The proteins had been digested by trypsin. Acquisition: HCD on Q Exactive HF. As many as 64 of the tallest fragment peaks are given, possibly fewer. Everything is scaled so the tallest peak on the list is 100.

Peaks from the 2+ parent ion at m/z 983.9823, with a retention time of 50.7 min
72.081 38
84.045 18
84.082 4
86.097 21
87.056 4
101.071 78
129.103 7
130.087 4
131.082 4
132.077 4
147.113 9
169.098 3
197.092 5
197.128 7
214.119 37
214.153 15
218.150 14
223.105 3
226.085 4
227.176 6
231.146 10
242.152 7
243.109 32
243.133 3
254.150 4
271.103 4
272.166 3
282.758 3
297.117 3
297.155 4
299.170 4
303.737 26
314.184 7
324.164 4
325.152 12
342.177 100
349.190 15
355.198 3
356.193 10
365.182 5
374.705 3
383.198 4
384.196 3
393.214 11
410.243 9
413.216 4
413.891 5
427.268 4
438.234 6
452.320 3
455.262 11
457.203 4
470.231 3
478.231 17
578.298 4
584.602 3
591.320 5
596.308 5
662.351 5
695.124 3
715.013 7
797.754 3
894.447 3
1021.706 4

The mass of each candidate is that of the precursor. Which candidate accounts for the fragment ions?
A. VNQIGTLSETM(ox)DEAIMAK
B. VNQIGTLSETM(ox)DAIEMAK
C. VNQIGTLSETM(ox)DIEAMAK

(B)

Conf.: fairly confident, 90%
Peak identities: 342.177 [b3], 101.071 [Imm-Q], 72.081 [Imm-V], 214.119 [b2], 243.109 [int. NQ], 86.097 [Imm-L/I], 84.045 [Imm-E-H2O], 478.231 [y4], 349.190 [y3], 214.153 [int. QI-CO], 218.150 [y2], 325.152 [b3-NH3], 455.262 [b4], 356.193 [int. NQI], 147.113 [y1], 129.103 [y1-H2O], 314.184 [a3], 242.152 [int. QI], 438.234 [b4-NH3], 591.320 [y5], 662.351 [y6], 197.092 [b2-NH3], 596.308 [b6-NH3], 87.056 [Imm-N], 84.082 [Imm-K-NH3], 427.268 [a4], 130.087 [y1-NH3], 324.164 [b3-H2O], 299.170 [int. QIG], 413.216 [int. NQIG], 243.133 [int. IE]